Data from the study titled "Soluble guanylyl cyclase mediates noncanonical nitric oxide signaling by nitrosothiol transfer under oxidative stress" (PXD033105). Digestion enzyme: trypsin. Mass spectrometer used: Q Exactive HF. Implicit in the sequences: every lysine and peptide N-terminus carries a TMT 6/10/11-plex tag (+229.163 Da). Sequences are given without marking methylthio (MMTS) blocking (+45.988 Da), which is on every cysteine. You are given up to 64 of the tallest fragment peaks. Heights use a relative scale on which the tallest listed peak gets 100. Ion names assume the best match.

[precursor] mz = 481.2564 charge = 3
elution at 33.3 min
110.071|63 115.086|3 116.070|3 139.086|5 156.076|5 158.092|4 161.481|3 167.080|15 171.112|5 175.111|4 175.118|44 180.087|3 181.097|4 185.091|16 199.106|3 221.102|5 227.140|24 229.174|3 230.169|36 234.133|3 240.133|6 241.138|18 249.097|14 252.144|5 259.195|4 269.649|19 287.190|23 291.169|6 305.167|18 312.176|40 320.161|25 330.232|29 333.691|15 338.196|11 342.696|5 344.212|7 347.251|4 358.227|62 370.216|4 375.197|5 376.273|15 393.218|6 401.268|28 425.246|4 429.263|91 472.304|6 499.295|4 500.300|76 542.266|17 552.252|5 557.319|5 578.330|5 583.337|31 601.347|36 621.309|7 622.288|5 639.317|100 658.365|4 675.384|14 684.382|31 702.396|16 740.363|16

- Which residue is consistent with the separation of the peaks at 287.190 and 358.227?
  They sit 71.037 apart, and that matches alanine (A) (residue mass 71.037).

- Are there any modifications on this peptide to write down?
  No reportable modification.

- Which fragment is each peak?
  639.317 (y5), 429.263 (b3), 500.300 (b4), 110.071 (imm H), 358.227 (b2), 175.118 (y1), 312.176 (y2), 230.169 (intact tag), 601.347 (b5), 583.337 (b5-H2O), 684.382 (b6-H2O), 330.232 (a2), 401.268 (a3), 320.161 (y5++), 287.190 (b1), 542.266 (y4), 740.363 (y6), 702.396 (b6), 621.309 (y5-H2O), 472.304 (a4), 171.112 (int. TP-CO), 622.288 (y5-NH3), 158.092 (y1-NH3), 259.195 (a1), 181.097 (int. TP-H2O), 199.106 (int. TP)

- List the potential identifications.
  GAAATTTPTEHR [almost certain]

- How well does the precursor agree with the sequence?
  Calculated m/z: 481.2581; error: -3.5 ppm.

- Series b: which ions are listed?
  b1, b2, b3, b4, b5 and b6.

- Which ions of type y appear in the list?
  y1, y2, y4, y5 and y6.